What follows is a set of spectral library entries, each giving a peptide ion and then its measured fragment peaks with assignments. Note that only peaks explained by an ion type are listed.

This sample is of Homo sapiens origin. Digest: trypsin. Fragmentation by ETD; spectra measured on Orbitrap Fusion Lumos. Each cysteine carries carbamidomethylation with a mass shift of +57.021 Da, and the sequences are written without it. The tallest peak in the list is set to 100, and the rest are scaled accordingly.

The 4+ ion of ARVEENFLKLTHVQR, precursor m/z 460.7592
159.100 [100] [z1] 841.970 [92] [c14(2+)] 552.812 [77] [c9(2+)] 620.358 [61] [z10(2+)]
684.879 [60] [z11(2+)] 737.418 [60] [z6] 344.240 [58] [c3] 473.283 [57] [c4]
716.369 [47] [c6] 563.336 [45] [z9(2+)] 386.227 [43] [z3] 728.408 [42] [c12(2+)]
245.172 [42] [c2] 1240.714 [37] [z10+1] 777.941 [34] [c13(2+)] 863.437 [30] [c7]
749.400 [27] [z12(2+)] 402.245 [25] [y3] 433.261 [24] [z7(2+)] 976.521 [21] [c8]
523.286 [19] [z4] 287.159 [18] [z2] 1369.762 [18] [z11+1]
Estimated probability: 99%